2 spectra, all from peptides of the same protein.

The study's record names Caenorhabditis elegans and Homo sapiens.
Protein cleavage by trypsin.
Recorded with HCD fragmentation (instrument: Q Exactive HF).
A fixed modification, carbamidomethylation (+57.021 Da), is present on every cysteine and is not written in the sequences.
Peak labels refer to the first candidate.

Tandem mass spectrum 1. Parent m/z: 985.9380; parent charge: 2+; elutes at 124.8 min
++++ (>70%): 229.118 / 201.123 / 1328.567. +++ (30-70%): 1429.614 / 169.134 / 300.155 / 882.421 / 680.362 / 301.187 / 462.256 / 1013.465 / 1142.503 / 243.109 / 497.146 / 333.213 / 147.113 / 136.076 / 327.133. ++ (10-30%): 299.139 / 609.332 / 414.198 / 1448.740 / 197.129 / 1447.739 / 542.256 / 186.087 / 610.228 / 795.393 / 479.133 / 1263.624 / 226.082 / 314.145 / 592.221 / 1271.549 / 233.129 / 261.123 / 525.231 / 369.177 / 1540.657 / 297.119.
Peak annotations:
147.113	y1
333.213	y3
462.256	y4
680.362	y6
795.393	y7
882.421	y8
1013.465	y9
1142.503	y10
1271.549	y11
1328.567	y12
1429.614	y13
229.118	b2
300.155	b3
414.198	b4
542.256	b5
1540.657	y14-NH3
525.231	b5-NH3
201.123	a2
186.087	int(AN)
243.109	int(NQ)
314.145	int(ANQ)
Top candidate: DLANQTGEEMSDAFESVK
Certainty: 99%

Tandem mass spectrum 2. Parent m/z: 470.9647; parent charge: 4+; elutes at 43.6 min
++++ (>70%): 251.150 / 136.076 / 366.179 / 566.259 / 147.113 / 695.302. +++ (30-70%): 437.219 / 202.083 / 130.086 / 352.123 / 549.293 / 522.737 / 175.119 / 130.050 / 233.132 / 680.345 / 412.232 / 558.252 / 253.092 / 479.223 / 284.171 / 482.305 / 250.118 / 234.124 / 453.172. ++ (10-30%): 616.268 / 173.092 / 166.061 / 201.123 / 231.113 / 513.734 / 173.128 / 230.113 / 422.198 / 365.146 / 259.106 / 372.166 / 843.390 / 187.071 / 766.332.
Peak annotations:
147.113	y1
284.171	y2
412.232	y4
549.293	y5
843.390	y7
422.198	y7++
479.223	y8++
522.737	y9++
558.252	y10++
251.150	b2
366.179	b3
437.219	b4
566.259	b5
695.302	b6
766.332	b7
130.086	y1-NH3
513.734	y9-H2O++
187.071	int(DA)
202.083	int(SN)
230.113	int(AAS)
253.092	int(HD)
365.146	int(SNY)
453.172	int(HDAE)
136.076	immonium Y
Top candidate: LHDAEEAASNYMHGAHK
Certainty: 99%

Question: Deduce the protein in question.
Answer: Plant Late Embryo Abundant (LEA) related (lea-1, H2FLL1, Caenorhabditis elegans).

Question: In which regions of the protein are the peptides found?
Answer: DLANQTGEEMSDAFESVK (240-257), LHDAEEAASNYMHGAHK (1239-1255).

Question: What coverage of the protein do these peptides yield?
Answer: 35 of 1397 residues; coverage 3%.